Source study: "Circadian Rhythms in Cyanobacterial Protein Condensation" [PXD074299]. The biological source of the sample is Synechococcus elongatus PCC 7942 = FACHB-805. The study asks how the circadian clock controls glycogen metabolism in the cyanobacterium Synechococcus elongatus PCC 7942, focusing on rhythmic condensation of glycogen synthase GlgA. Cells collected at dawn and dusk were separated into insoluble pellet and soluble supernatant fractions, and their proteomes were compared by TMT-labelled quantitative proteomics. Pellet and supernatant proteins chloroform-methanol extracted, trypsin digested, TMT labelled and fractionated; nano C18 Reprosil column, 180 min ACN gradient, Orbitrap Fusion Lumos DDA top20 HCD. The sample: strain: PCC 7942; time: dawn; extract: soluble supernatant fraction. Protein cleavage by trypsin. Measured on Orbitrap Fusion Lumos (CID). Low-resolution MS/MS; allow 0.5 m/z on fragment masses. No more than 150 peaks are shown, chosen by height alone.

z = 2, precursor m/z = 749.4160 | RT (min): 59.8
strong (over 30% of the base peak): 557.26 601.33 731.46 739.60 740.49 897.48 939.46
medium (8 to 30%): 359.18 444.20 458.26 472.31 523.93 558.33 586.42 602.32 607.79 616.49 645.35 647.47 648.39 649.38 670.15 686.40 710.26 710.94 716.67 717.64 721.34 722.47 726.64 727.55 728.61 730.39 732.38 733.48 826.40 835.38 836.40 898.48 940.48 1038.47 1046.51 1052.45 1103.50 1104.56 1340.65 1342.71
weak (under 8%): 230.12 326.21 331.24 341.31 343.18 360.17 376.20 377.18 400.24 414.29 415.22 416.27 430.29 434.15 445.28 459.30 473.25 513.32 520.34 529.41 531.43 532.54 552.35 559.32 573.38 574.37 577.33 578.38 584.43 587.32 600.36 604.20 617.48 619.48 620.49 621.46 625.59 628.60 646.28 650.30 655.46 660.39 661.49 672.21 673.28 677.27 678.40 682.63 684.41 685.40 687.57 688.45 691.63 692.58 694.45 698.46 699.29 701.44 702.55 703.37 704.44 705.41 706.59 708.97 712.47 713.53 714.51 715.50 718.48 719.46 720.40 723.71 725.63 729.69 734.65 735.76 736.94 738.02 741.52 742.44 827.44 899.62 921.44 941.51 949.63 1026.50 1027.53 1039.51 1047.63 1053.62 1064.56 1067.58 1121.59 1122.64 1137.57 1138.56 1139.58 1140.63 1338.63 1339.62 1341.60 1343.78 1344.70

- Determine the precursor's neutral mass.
  By the relation M = (m/z − 1.00728) × 2, M is 1496.817 Da.

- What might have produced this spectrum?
  [TMT6plex]-ELEPQIQQQR (very strong)

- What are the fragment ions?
  740.49 is p-H2O²⁺, 897.48 is y7, 601.33 is b3, 939.46 is b6, 359.18 is b1, 940.48 is b6 M+1, 898.48 is y7 M+1, 444.20 is a2, 826.40 is b5, 472.31 is b2, 602.32 is b3 M+1, 331.24 is a1, 1139.58 is y9, 559.32 is y4, 573.38 is a3, 827.44 is b5 M+1, 1026.50 is y8, 473.25 is b2 M+1, 360.17 is b1 M+1, 1067.58 is b7, 1027.53 is y8 M+1, 1121.59 is y9-H2O, 698.46 is b4

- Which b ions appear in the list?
  b1, b2, b3, b4, b5, b6 and b7.